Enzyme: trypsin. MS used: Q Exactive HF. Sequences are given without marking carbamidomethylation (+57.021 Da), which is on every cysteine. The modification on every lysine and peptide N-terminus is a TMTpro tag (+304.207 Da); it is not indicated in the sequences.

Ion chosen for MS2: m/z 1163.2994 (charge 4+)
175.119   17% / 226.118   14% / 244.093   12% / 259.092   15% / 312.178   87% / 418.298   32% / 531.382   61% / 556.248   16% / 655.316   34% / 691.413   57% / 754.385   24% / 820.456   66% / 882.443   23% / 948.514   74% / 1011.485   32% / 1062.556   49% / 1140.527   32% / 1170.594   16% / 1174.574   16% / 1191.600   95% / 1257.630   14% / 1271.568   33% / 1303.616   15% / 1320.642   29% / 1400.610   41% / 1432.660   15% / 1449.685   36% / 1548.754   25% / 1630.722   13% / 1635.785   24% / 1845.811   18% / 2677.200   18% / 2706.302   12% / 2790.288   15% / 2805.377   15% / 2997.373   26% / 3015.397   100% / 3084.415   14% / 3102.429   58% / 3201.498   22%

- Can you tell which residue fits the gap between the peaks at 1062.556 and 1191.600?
  The spacing of 129.044 matches glutamate (E), whose residue mass is 129.043.

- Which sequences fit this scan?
  LLCEQNEEEVSPQLFTFHEAVSQMVEMEEQVVEDHR, 99%

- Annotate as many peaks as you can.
  y25 = 3015.397; b7 = 1191.600; y2 = 312.178; b5 = 948.514; b4 = 820.456; b2 = 531.382; y26 = 3102.429; b3 = 691.413; b6 = 1062.556; y11 = 1400.610; b9 = 1449.685; y5 = 655.316; y10 = 1271.568; b1 = 418.298; y8 = 1011.485; y9 = 1140.527; b8 = 1320.642; y25-H2O = 2997.373; b10 = 1548.754; b11 = 1635.785; y6 = 754.385; y7 = 882.443; y27 = 3201.498; y22 = 2677.200; y15 = 1845.811; y1 = 175.119; y4 = 556.248; b7-NH3 = 1174.574; y23 = 2790.288; b21 = 2805.377; b9-NH3 = 1432.660; int. EE = 259.092; b8-NH3 = 1303.616; y26-H2O = 3084.415; int. PQ = 226.118; y13 = 1630.722; b20 = 2706.302; int. NE = 244.093

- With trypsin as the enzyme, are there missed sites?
  No, none.

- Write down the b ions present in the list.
  b1, b2, b3, b4, b5, b6, b7, b8, b9, b10, b11, b20 and b21.

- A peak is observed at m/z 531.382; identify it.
  m/z 531.382 is due to b2, that is, the first 2 residues (LL), charge 1+.